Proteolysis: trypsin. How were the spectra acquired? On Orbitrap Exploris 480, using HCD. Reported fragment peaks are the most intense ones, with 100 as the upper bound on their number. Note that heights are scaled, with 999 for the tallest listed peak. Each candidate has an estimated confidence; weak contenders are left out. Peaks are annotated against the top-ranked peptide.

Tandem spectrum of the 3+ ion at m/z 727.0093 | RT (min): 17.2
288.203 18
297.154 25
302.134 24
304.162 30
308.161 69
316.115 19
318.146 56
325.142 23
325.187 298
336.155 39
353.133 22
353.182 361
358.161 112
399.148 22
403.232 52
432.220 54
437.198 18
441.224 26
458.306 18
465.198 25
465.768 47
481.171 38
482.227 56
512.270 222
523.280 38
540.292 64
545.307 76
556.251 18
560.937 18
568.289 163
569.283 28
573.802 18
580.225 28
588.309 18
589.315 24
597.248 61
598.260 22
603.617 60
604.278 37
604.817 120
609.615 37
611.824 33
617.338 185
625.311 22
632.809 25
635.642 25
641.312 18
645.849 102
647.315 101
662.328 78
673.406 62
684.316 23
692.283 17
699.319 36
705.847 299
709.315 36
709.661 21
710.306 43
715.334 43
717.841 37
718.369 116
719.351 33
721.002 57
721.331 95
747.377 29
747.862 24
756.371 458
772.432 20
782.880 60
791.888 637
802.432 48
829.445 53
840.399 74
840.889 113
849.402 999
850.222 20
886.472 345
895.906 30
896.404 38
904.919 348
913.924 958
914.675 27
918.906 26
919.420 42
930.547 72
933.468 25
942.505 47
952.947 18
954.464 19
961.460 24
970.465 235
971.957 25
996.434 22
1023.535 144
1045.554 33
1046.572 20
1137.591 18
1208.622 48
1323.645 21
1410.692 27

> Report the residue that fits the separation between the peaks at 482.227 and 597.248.
Observed 115.021, residue mass 115.027, matched to aspartate (D).

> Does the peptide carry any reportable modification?
Yes, namely cyclisation to pyroglutamate on the N-terminus.

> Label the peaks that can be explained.
304.162 is y2, 316.115 is internal EDA, 325.187 is a3, 336.155 is b3-NH3, 353.182 is b3, 358.161 is internal IED, 432.220 is y3, 465.198 is b4-NH3, 465.768 is y7++, 482.227 is b4, 523.280 is y8++, 545.307 is y4, 580.225 is b5-NH3, 597.248 is b5, 604.817 is y9++, 609.615 is y15+++, 647.315 is y16+++, 662.328 is y10++, 673.406 is y5, 705.847 is y11++, 721.002 is precursor-H2O+++, 721.331 is precursor-NH3+++, 747.377 is y12-H2O++, 747.862 is y12-NH3++, 756.371 is y12++, 782.880 is y13-H2O++, 791.888 is y13++, 802.432 is y6, 840.399 is y14-H2O++, 840.889 is y14-NH3++, 849.402 is y14++, 904.919 is y15-H2O++, 913.924 is y15++, 930.547 is y7, 961.460 is y16-H2O++, 970.465 is y16++, 1045.554 is y8, 1208.622 is y9, 1323.645 is y10, 1410.692 is y11

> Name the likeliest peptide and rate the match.
(pyro)-QQIEDATSDYDKEKLQER 99%